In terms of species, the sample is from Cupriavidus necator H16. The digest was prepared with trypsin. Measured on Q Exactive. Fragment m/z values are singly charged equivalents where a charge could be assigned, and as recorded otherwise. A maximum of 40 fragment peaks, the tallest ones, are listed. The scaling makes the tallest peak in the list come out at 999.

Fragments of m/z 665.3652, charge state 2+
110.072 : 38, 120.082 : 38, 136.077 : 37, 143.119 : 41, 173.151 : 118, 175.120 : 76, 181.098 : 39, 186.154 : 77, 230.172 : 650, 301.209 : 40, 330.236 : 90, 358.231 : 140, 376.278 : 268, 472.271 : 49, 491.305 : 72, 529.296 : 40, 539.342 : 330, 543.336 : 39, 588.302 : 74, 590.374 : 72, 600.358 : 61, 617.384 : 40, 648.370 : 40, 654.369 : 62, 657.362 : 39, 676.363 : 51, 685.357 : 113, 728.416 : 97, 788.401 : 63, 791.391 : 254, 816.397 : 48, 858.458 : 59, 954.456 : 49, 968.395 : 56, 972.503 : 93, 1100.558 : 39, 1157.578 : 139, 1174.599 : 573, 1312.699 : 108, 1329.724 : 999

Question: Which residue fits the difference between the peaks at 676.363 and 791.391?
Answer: Difference 115.028, in line with aspartate (D) (residue mass 115.027).

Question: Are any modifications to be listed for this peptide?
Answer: Yes. Reportable: a TMT 6/10/11-plex tag on the N-terminus and a TMT 6/10/11-plex tag on K7.

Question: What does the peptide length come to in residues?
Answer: It contains 7 residues.

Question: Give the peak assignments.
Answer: Imm-F 120.082 | Imm-Y 136.077 | intact tag 230.172 | a1 330.236 | b1 358.231 | y1 376.278 | b2 472.271 | b3 529.296 | y2 539.342 | a4 648.370 | y3 654.369 | b4 676.363 | b5 791.391 | y5 858.458 | b6 954.456 | y6 972.503 | p 1329.724

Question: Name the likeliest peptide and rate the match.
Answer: [TMT6plex]-QNGFDYK[TMT6plex]
Match confidence: firm
Could also be: nothing close

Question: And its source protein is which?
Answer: Argininosuccinate synthase (argG, Q0JY61), residues 178 to 184.